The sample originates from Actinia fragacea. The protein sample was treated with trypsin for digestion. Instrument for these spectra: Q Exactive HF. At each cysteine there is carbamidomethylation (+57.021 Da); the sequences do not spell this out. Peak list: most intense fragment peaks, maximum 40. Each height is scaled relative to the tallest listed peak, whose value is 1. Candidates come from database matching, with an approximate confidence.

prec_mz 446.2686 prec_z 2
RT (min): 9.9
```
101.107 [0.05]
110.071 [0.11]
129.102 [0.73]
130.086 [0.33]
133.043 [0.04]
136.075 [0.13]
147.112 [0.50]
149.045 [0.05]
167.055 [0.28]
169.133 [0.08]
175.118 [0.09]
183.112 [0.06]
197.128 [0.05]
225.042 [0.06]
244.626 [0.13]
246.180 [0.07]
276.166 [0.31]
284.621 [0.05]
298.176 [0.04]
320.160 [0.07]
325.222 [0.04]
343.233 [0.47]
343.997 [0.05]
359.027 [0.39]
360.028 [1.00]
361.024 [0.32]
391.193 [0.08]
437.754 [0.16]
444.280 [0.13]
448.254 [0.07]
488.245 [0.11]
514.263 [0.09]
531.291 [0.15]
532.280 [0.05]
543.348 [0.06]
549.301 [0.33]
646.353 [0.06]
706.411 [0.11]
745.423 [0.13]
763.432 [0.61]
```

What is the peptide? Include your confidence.
- KGYVTPVK, firm, 99%

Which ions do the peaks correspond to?
147.11 = y1; 246.18 = y2; 343.23 = y3; 444.28 = y4; 543.35 = y5; 706.41 = y6; 763.43 = y7; 448.25 = b4; 549.30 = b5; 646.35 = b6; 745.42 = b7; 129.10 = y1-H2O; 130.09 = y1-NH3; 325.22 = y3-H2O; 531.29 = b5-H2O; 532.28 = b5-NH3; 101.11 = a1; 437.75 = precursor-NH3++; 169.13 = int. PV-CO; 197.13 = int. PV; 298.18 = int. VTP; 320.16 = int. GYV; 136.08 = Imm-Y

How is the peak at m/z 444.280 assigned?
Assignment for m/z 444.280: y4, i.e. the last 4 residues (TPVK), charge 1+.

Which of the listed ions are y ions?
y1, y2, y3, y4, y5, y6 and y7.

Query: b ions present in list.
b4, b5, b6 and b7.

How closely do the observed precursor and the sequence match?
The calculated m/z equals 446.2686; accordingly, the error equals +0.1 ppm.